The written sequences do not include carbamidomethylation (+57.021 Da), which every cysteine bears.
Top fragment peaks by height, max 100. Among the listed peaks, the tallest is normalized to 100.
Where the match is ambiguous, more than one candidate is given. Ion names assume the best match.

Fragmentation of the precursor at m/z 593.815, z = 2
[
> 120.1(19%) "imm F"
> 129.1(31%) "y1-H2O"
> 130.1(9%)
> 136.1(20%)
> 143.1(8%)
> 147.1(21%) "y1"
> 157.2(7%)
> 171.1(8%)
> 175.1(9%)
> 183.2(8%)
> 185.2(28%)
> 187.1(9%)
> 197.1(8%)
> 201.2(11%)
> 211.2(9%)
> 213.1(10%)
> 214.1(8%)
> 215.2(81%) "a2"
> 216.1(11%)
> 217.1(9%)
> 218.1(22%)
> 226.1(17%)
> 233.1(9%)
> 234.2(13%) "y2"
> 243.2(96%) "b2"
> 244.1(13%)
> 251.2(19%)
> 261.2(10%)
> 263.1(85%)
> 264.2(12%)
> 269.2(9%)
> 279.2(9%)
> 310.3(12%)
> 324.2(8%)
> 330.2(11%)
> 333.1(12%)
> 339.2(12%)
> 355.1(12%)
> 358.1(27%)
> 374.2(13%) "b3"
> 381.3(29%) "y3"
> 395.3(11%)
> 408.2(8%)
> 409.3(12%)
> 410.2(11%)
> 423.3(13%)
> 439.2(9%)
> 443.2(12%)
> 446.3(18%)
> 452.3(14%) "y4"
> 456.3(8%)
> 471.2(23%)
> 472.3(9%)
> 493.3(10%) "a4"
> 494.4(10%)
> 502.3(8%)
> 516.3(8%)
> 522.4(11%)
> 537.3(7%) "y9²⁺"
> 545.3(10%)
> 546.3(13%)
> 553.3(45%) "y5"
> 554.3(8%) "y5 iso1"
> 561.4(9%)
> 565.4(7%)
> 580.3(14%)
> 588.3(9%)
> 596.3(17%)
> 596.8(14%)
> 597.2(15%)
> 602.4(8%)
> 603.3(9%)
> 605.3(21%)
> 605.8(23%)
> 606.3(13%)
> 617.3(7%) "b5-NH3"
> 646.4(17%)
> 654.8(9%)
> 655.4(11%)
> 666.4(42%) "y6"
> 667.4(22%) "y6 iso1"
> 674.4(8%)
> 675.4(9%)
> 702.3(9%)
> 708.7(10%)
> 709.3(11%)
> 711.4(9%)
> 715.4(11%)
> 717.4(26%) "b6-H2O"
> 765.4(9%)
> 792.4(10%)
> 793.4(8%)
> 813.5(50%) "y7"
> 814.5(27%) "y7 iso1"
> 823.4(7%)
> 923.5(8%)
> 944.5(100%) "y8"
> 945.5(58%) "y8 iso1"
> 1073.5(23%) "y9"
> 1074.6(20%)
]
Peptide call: IEMFLTAFSK, confident, 99%
Modifications: none; Theoretical neutral mass: 1185.6104 Da; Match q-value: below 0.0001; Taxon: Nitrosopumilus maritimus

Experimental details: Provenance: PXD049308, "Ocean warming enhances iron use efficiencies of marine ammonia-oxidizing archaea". Sample from Nitrosopumilus maritimus SCM1. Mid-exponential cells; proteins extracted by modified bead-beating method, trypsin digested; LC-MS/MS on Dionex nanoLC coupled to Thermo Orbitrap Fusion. Sample details: strain: SCM1; material: whole cells; medium: trace metal clean medium with 1 mM ammonia. The proteins underwent trypsin digestion. Instrument of acquisition: Orbitrap Fusion. Fragment tolerance: 0.5 m/z.